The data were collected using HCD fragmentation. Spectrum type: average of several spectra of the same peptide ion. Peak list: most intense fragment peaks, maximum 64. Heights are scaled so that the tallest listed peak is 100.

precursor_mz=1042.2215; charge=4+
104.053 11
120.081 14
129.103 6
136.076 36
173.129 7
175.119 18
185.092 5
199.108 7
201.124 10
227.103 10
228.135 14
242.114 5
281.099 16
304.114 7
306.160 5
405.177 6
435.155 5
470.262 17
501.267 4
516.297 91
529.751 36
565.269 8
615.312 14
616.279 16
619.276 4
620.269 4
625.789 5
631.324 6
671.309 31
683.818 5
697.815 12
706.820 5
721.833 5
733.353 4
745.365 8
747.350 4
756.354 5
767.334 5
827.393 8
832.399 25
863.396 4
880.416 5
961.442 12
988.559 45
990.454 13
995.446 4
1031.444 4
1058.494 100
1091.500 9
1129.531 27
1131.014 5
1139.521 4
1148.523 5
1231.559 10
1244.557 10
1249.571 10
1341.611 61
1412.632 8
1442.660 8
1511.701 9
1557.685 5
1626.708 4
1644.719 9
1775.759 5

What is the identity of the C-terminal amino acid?
It is arginine (R).

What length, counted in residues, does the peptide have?
The peptide has 38 residues.

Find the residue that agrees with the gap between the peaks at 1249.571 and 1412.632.
A residue mass of 163.063, that of tyrosine (Y), matches the observed gap of 163.061.

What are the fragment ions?
  104.053 imm(M)
  120.081 imm(F)
  136.076 imm(Y)
  173.129 a2
  175.119 y1
  199.108 int(TP)
  201.124 b2
  227.103 int(PE)
  304.114 int(SDT)
  306.160 y2
  405.177 int(DFAA)
  435.155 int(MSDT)
  501.267 b5
  516.297 y4
  529.751 y9^2
  565.269 y10^2
  615.312 b6
  616.279 b12-H2O^2
  631.324 y5
  671.309 y12^2
  697.815 b13-H2O^2
  706.820 b13^2
  721.833 y13^2
  745.365 y6
  747.350 b14-H2O^2
  756.354 b14^2
  827.393 b8
  832.399 y7
  880.416 b16^2
  961.442 y8
  990.454 b9
  1058.494 y9
  1091.500 b10
  1129.531 y10
  1131.014 b21-NH3^2
  1139.521 b21^2
  1148.523 b11
  1231.559 b12-H2O
  1244.557 y11
  1249.571 b12
  1341.611 y12
  1412.632 b13
  1442.660 y13
  1511.701 b14
  1557.685 y14
  1626.708 y15-H2O
  1644.719 y15
  1775.759 y16

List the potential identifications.
VTGDKNPDYTGTYVFTNDFAALMSDTPDAPESNDPLMR
Conf.: 99%

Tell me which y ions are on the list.
y1, y2, y4, y5, y6, y7, y8, y9, y10, y11, y12, y13, y14, y15 and y16.